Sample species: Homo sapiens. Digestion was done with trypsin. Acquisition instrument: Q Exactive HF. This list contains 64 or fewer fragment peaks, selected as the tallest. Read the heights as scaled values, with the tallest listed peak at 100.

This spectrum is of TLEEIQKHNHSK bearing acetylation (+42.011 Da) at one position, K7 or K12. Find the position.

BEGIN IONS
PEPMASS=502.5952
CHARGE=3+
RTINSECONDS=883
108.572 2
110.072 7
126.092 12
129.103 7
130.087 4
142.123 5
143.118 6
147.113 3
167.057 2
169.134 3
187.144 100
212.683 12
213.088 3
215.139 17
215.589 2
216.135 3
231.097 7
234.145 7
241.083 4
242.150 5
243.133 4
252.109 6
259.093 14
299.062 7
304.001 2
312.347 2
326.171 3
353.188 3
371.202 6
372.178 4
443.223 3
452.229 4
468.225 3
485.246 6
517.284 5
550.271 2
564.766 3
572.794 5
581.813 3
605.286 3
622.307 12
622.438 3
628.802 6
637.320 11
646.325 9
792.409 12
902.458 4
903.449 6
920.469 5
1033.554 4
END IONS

Putting the modification on K7 matches y2 at 234.145, y4 at 485.246 and y5 at 622.307; putting it on K12 does not. The modification is on K7: TLEEIQK(+42.01)HNHSK.

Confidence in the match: 99%
Explained peaks:
108.572 → y2-H2O++
110.072 → imm(H)
126.092 → imm(K(ac)-NH3)
129.103 → y1-H2O
130.087 → y1-NH3
143.118 → imm(K(ac))
147.113 → y1
187.144 → a2
215.139 → b2
216.135 → y2-H2O
231.097 → EE-CO internal
234.145 → y2
241.083 → EE-H2O internal
242.150 → IQ internal
243.133 → LE internal
252.109 → HN internal
259.093 → EE internal
326.171 → b3-H2O
371.202 → y3
372.178 → LEE internal
452.229 → y7-NH3++
468.225 → y4-NH3
485.246 → y4
517.284 → y8++
550.271 → QK(+42.01)HN internal
572.794 → y9-H2O++
605.286 → y5-NH3
622.307 → y5
637.320 → y10-H2O++
646.325 → y10++
792.409 → y6
902.458 → y7-H2O
903.449 → y7-NH3
920.469 → y7
1033.554 → y8